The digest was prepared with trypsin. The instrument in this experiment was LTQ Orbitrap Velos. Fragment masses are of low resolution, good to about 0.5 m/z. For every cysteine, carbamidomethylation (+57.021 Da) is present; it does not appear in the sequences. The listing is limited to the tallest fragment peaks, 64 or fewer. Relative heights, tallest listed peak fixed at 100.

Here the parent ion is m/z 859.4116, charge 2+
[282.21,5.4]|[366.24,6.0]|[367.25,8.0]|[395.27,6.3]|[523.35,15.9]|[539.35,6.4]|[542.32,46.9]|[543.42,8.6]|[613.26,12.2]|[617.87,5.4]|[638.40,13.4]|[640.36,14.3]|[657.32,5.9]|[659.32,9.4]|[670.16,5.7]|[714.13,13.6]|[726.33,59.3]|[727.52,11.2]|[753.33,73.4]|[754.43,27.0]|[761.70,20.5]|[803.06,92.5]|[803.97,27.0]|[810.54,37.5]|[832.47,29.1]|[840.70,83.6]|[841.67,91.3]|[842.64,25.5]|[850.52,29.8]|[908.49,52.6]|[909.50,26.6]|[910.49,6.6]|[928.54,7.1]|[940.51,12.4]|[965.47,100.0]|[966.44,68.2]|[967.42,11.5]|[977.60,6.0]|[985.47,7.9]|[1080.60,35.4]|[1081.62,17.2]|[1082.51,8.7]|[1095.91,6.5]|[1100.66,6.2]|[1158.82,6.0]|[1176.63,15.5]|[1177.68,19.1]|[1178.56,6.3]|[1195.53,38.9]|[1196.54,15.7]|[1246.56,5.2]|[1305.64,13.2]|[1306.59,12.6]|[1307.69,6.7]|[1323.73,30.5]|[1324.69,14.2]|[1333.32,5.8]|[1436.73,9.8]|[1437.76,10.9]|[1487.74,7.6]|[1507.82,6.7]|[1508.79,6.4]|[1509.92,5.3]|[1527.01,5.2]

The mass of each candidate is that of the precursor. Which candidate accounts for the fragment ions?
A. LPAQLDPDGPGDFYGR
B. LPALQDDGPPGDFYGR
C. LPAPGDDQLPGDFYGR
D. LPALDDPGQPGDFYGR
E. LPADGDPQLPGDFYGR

Chosen: B (LPALQDDGPPGDFYGR).

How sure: 99%
Peak identities:
282.21  b3
367.25  a4
523.35  b5
542.32  y4
543.42  y4 iso1
638.40  b6
640.36  y5-NH3
657.32  y5
753.33  b7
803.06  y15^2
810.54  b8
850.52  parent-H2O^2
908.49  y8
909.50  y8 iso1
965.47  y9
966.44  y9 iso1
1080.60  y10
1081.62  y10 iso1
1176.63  b12
1195.53  y11
1196.54  y11 iso1
1305.64  b13-H2O or y12-H2O
1323.73  y12 or b13
1436.73  y13
1437.76  y13 iso1
1507.82  y14
1508.79  y14 iso1